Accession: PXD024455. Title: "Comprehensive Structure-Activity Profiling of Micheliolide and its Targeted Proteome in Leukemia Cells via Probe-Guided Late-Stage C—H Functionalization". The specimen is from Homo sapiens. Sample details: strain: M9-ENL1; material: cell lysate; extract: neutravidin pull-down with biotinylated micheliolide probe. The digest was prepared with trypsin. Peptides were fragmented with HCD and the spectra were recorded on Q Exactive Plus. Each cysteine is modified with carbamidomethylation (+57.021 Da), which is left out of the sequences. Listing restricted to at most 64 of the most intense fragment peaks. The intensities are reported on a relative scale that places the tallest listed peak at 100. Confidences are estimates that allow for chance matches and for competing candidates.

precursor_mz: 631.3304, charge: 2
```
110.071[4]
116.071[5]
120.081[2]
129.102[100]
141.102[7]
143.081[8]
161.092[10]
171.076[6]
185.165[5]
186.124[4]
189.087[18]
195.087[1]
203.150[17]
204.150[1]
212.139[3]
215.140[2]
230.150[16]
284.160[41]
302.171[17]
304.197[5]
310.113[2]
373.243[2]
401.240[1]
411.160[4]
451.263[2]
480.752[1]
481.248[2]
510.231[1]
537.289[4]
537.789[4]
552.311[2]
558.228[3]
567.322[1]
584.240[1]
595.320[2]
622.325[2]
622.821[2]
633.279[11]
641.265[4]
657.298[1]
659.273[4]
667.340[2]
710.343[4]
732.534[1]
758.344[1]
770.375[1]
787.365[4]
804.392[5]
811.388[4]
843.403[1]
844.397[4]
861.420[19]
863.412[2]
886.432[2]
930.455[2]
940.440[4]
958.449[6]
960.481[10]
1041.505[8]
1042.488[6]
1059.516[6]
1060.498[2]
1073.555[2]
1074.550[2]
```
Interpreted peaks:
imm(H): 110.071
imm(F): 120.081
a2: 161.092
b2-H2O: 171.076
b2: 189.087
b3-H2O: 284.160
b3: 302.171
a4: 373.243
b4: 401.240
y8^2: 480.752
y9^2: 537.289
y9^2 M+1: 537.789
parent-H2O^2: 622.325
parent-NH3^2: 622.821
y7-H2O: 843.403
y7-NH3: 844.397
y7: 861.420
y8: 960.481
Suggested sequence: TSIVSSLDFHR
Estimated probability: 90%
Not ruled out: -
PTMs: none
Mass error: -0.0 ppm
Intensity explained: 35%
Cleavages seen: 3 of 10
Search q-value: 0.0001
Organism: Homo sapiens
Observed mass: 1260.646 Da
Residues the ladder does not order: T1-S2, S5-R11